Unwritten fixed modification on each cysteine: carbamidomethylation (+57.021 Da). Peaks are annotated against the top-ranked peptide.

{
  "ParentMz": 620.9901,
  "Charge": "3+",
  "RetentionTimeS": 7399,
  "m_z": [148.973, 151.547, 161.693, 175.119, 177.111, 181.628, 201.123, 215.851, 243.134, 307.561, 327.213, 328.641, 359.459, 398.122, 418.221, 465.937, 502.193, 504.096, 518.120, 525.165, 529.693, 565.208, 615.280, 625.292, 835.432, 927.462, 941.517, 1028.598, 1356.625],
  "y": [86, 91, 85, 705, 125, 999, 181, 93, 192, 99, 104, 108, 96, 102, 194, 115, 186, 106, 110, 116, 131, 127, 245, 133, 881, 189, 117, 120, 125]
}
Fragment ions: 175.119 [y1], 625.292 [y5], 835.432 [y7], 418.221 [y7^2+], 502.193 [b5], 615.280 [b6], 927.462 [b9], 243.134 [int EL]
Ranked matches: {"(pyro)-QGFGELLQAVPLTDSFR": "90%"}
Formula: C85H129N21O26 | Monoisotopic mass: 1859.9418 Da | Precursor mass error: +3.6 ppm | Intensity explained: 46% | Bonds covered: 6 of 16 | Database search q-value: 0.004 | Species: Cricetulus griseus | Order not shown by the fragments: Q1-E5, L7-A9, P11-L12, T13-F16

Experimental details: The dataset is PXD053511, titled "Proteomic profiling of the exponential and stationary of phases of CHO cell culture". The analysed material came from Cricetulus griseus. The peptides come from proteins digested with trypsin. Measured on Orbitrap Eclipse (HCD).